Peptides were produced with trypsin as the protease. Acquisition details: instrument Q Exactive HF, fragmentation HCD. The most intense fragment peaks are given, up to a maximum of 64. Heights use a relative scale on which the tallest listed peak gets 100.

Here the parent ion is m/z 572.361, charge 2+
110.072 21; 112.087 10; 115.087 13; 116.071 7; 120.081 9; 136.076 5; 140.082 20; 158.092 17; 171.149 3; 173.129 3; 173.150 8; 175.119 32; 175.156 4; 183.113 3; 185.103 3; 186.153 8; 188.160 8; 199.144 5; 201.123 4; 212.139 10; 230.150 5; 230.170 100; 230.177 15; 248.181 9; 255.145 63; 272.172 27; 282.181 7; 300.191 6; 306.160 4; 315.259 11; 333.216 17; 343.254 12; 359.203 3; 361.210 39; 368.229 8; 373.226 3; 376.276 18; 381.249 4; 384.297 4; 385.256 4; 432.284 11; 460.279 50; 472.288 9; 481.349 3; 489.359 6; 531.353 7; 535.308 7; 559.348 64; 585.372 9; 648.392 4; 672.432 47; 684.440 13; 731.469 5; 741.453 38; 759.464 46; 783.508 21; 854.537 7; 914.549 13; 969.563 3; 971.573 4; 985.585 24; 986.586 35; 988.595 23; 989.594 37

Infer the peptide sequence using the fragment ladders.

Converting the precursor at m/z 572.361 (2+) to neutral mass gives 1142.707 Da.

y ladder, starting at 19.018 for water plus a proton, read from the C-terminus:
y1 175.119: +156.101 = R
y2 272.172: +97.053 = P
y3 385.256: +113.084 = L/I
y4 472.288: +87.032 = S
y5 585.372: +113.084 = L/I
y6 684.440: +99.068 = V
y7 783.508: +99.068 = V
What remains between the final y ion and the whole peptide (MH+)? 360.21 = M with the terminal +229.16

b series, read from the N-terminus, starting from a proton (1.007):
b1 361.210: +360.203 = M with the terminal +229.16
b2 460.279: +99.069 = V
b3 559.348: +99.069 = V
b4 672.432: +113.084 = L/I
b5 759.464: +87.032 = S
Interval from the last b ion to the full peptide (MH+ less H2O): 366.24 = an unresolved gap

Peptide matched to the spectrum: (tmt)-MVVLSLPR, computed mass 1142.705 Da. These steps cannot tell L from I.

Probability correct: 0.99
Peaks accounted for:
mz,ion
230.170,tag ion
559.348,b_3
255.145,y_2-NH3
460.279,b_2
672.432,b_4
759.464,b_5
361.210,b_1
741.453,b_5-H2O
175.119,y_1
272.172,y_2
783.508,y_7
333.216,a_1
158.092,y_1-NH3
684.440,y_6
432.284,a_2
112.087,immonium R-NH3
472.288,y_4
585.372,y_5
368.229,y_3-NH3
854.537,b_6-H2O
282.181,internal VLS-H2O
531.353,a_3
300.191,internal VLS
199.144,internal VV
731.469,a_5
201.123,internal LS
385.256,y_3
171.149,internal VV-CO
183.113,internal LS-H2O
173.129,internal LS-CO